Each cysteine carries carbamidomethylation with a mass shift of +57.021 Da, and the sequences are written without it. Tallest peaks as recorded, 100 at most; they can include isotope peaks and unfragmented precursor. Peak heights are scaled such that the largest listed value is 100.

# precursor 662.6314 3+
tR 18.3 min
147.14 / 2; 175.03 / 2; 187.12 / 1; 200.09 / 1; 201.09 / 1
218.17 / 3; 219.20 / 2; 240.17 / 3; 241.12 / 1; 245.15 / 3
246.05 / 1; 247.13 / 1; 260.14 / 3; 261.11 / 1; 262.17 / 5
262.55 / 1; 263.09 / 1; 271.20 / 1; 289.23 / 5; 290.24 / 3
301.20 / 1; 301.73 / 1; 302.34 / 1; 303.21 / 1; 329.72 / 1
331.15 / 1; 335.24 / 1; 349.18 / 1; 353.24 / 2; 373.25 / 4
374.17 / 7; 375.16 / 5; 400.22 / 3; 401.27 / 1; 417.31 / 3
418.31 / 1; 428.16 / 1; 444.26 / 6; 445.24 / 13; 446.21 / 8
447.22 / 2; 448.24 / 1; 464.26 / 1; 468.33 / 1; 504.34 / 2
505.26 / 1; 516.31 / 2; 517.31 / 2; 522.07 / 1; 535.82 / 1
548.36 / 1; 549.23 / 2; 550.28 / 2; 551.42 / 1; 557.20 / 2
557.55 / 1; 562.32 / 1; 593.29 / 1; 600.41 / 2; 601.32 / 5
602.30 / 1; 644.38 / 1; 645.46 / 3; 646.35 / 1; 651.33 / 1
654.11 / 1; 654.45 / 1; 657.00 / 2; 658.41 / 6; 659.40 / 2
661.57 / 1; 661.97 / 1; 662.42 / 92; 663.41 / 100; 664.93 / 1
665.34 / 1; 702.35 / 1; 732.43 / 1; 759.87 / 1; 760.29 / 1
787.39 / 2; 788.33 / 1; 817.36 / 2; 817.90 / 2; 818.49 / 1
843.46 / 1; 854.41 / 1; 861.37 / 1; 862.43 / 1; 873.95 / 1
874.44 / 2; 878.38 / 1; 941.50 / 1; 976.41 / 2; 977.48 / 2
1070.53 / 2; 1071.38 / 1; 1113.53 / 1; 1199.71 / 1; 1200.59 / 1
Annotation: y1 (175.03) | y2 (303.21) | y3 (417.31) | y4 (504.34) | y5 (601.32) | y5²⁺ (301.20) | y6 (658.41) | y6²⁺ (329.72) | y7 (787.39) | y12²⁺ (702.35) | y13²⁺ (759.87) | y14²⁺ (817.36) | y15²⁺ (873.95) | b2 (240.17) | b3 (353.24) | b4 (468.33) | b7 (854.41) | b8 (941.50) | b9 (1070.53) | b9²⁺ (535.82) | b10 (1199.71) | b10²⁺ (600.41) | b11²⁺ (664.93) | y3-NH3 (400.22) | b3-H2O (335.24) | parent-H2O³⁺ (657.00) | y3 13C (418.31) | y4 13C (505.26) | y5 13C (602.30) | y6 13C (659.40) | y7 13C (788.33) | b9 13C (1071.38)
Rank 1: (pyro)-QKIDDRDSEEEGPSNQR - 99%
Mods: cyclisation to pyroglutamate on the N-terminus
Elemental formula: C78H124N26O35
Bond coverage: 14 of 16
Protein match: ATP-dependent RNA helicase DDX54 (Ddx54, Q8K4L0)
Protein's organism: Mus musculus
Neutral mass: 1984.872 Da
Order not fixed by the main ion series: Q1-K2, R6-D7

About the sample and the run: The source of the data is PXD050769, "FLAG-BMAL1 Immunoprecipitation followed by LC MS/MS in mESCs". This sample is of Mus musculus origin. Peptides were generated by digestion with trypsin. The mass spectrometer used was LTQ Orbitrap, with HCD as the fragmentation method. Fragments were measured at unit resolution, so match them within 0.5 m/z.